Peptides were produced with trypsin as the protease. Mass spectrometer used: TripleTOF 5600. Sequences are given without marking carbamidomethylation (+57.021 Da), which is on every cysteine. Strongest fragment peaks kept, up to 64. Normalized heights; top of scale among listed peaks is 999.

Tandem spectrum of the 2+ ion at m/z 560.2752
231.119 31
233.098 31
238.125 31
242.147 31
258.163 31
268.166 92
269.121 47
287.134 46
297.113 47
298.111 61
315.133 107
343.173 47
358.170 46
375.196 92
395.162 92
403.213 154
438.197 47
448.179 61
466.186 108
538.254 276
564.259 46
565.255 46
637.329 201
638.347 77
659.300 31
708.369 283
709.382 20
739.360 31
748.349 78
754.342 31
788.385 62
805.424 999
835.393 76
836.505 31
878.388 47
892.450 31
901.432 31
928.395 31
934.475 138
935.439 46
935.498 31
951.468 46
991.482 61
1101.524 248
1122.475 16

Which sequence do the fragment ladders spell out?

The precursor's neutral mass is 1118.536 Da, given m/z 560.2752 and charge 2+.

y series, C-terminal residue first, counted from water plus a proton (19.018):
y ion 375.196: +356.178 = an unread stretch
y ion 538.254: +163.058 = Y
y ion 637.329: +99.075 = V
y ion 708.369: +71.040 = A
y ion 805.424: +97.055 = P
y ion 934.475: +129.051 = E
y ion 991.482: +57.007 = G
Taking the last y ion from MH+ leaves 128.06 = Q

Together the steps give QGEPAVY[gap 356.178], with each open stretch written as its mass.

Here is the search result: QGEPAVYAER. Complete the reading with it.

356.178: AER, 356.181 by calculation
Whole peptide: calculated 1118.536 Da, measured 1118.536.

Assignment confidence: very high
Peak identities: [(805.42, "y7+"), (708.37, "y6+"), (538.25, "y4+"), (637.33, "y5+"), (403.21, "y7++"), (934.48, "y8+"), (466.19, "b5-NH3+"), (315.13, "b3+"), (268.17, "int PAV"), (395.16, "b4-NH3+"), (375.20, "y3+"), (788.39, "y7-NH3+"), (991.48, "y9+"), (287.13, "a3+"), (358.17, "y3-NH3+"), (565.26, "b6-NH3+"), (928.40, "b9-NH3+")]